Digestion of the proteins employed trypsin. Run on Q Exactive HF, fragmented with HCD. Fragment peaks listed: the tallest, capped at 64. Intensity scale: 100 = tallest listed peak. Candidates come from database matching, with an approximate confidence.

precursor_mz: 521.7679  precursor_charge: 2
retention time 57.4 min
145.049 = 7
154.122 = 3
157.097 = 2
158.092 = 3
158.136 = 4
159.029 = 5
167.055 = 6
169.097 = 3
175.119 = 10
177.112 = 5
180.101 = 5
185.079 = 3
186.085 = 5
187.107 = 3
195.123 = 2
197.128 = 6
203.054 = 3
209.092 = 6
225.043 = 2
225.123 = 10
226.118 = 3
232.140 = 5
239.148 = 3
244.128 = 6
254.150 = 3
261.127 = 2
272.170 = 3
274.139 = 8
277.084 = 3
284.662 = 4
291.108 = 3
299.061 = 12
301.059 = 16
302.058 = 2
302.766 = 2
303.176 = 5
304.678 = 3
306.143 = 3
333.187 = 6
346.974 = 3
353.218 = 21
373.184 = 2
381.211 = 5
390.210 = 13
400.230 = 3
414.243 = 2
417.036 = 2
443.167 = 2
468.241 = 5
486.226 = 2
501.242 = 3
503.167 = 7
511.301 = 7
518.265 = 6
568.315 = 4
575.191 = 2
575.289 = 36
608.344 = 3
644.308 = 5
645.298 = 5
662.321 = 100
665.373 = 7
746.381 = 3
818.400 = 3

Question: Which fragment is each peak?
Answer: 175.119 y1 | 232.140 y2 | 303.176 y3 | 390.210 y4 | 518.265 y5 | 575.289 y6 | 662.321 y7 | 818.400 y9 | 225.123 b2 | 381.211 b4 | 468.241 b5 | 158.092 y1-NH3 | 373.184 y4-NH3 | 501.242 y5-NH3 | 644.308 y7-H2O | 645.298 y7-NH3 | 197.128 a2 | 254.150 a3 | 353.218 a4 | 157.097 internal GV | 169.097 internal VS-H2O | 186.085 internal GQ | 187.107 internal VS | 226.118 internal GVS-H2O | 244.128 internal GVS

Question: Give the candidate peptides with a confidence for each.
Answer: (-17.03)-QLGVSGQSAGR
Probability correct: 99%

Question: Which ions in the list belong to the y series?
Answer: y1, y2, y3, y4, y5, y6, y7 and y9.

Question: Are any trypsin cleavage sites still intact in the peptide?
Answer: No missed cleavages.